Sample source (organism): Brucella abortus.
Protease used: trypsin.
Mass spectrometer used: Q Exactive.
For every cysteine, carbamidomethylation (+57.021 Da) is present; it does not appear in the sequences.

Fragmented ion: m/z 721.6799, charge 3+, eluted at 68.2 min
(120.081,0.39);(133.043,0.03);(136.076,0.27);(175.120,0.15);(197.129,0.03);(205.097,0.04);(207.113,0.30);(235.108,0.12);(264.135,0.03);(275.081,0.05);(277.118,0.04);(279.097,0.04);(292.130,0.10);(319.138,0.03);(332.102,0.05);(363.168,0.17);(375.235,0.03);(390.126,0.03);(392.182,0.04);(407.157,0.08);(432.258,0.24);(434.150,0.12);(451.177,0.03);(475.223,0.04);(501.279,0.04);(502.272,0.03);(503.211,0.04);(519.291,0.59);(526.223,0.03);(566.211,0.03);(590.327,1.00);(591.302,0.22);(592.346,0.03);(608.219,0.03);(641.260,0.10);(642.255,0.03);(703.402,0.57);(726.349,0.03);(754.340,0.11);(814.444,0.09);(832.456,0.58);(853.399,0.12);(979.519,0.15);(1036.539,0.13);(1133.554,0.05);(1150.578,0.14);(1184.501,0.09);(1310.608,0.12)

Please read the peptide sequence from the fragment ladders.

The uncharged mass of the precursor at m/z 721.6799 (3+) is 2162.018 Da.

The y-ion series, read from the C-terminus, with a start of 19.018 (water plus a proton):
y1 175.120: +156.102 = R
y3 375.235: +200.115 = maybe L/I + S, or T + V; order not shown
y4 432.258: +57.023 = G
y5 519.291: +87.033 = S
y6 590.327: +71.036 = A
y7 703.402: +113.075 = L/I
y8 832.456: +129.054 = E
y9 979.519: +147.063 = F
y10 1036.539: +57.020 = G
y11 1150.578: +114.039 = N
y12 1310.608: +160.030 = C(+57.02)
How far from the last y ion to MH+? 852.42 = a gap, not read here

b series from the N-terminal end, starting value H+ (1.007):
b2 235.108: +234.101 = maybe A + Y, or F + S, or H + P; order not shown
b3 363.168: +128.060 = Q
b4 526.223: +163.055 = Y
b5 641.260: +115.037 = D
b6 754.340: +113.080 = L/I
b7 853.399: +99.059 = V
b ion 1184.501: +331.102 = a gap, not read here

Reading, N- to C-terminus: [gap 234.101]QYDLVCNGFELASG[gap 200.115]R (unresolved stretches are given as masses). Each L may be isoleucine.

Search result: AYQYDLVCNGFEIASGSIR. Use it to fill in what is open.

AY accounts for the 234.101 gap (calc. 234.100).
SI accounts for the 200.115 gap (calc. 200.116).
Whole peptide: calculated 2162.010 Da, measured 2162.018.

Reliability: 0.99
Peaks accounted for:
120.081 Imm-F
133.043 Imm-C(cam)
136.076 Imm-Y
175.120 y_1
205.097 internal GF
207.113 a_2
235.108 b_2
264.135 internal YQ-CO
275.081 internal CN
277.118 internal FE
279.097 internal YD
292.130 internal YQ
319.138 internal NGF
332.102 internal CNG
363.168 b_3
375.235 y_3
392.182 internal YDL
407.157 internal QYD
432.258 y_4
501.279 y_5-H2O
502.272 y_5-NH3
519.291 y_5
526.223 b_4
590.327 y_6
641.260 b_5
703.402 y_7
726.349 a_6
754.340 b_6
814.444 y_8-H2O
832.456 y_8
853.399 b_7
979.519 y_9
1036.539 y_10
1133.554 y_11-NH3
1150.578 y_11
1184.501 b_10
1310.608 y_12